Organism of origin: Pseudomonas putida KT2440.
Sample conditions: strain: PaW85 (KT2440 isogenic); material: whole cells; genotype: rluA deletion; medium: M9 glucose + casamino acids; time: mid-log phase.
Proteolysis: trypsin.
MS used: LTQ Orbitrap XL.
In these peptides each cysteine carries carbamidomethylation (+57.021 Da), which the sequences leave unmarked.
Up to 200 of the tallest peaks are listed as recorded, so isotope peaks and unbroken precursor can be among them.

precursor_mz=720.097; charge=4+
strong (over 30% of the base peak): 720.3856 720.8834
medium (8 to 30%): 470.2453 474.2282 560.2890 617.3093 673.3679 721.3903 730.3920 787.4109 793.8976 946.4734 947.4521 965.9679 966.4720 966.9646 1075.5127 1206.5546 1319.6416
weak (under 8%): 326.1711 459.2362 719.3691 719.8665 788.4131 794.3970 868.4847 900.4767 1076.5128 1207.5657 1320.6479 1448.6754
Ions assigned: y(4) (470.25), y(5) +F (617.31), y(6) +L (730.39), y(8) +SE (946.47), y(9) +E (1075.51), y(10) +M (1206.55), y(11) +L (1319.64), y(12) +E (1448.68), y(17) 2+ (965.97), b(4) (459.24), b(5) +T (560.29), b(6) +I (673.37), b(7) +N (787.41), b(8) +C (947.45), b(8) 2+ (474.23), b(7) 13C (788.41), y(17) 2+ 13C (966.47), y(9) 13C (1076.51), y(10) 13C (1207.57), y(11) 13C (1320.65)
Best hit: KACVTINCPSLNAELMESELFGHTR [0.99]
PTMs: only the fixed ones
Share of listed intensity explained: 53%
Cleavages seen: 13 of 24
Order taken from the database: K1-V4, P9-A13, S18-E19, G22-R25